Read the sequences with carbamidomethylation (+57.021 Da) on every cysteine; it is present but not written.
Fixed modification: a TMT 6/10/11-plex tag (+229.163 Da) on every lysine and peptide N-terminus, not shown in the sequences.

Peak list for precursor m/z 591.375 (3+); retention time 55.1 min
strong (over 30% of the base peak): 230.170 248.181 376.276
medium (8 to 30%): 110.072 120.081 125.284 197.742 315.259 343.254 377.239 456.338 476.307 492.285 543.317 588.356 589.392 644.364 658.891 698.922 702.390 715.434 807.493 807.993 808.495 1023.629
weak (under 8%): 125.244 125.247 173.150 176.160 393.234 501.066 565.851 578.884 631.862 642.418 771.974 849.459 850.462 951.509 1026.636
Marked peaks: 376.28 is y1+; 588.36 is y3+; 565.85 is y6++; 658.89 is y7++; 715.43 is y8++; 343.25 is b1+; 456.34 is b2+; 642.42 is b3+; 698.92 is b8++; 315.26 is a1+; 230.17 is intact tag
Possible peptides:
- LLWANKPDK (very strong)
Molecular formula: C75[13C]12H141N16[15N]3O19
Share of listed intensity explained: 43%
Cleavages seen: 5 of 8
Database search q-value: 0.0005
Residues whose order the peaks leave open: A4-K6, P7-D8

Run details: The sample was taken from Gadus morhua. Experimental condition: material: liver. Proteolytic enzyme: trypsin. Instrument and fragmentation method: Q Exactive, HCD.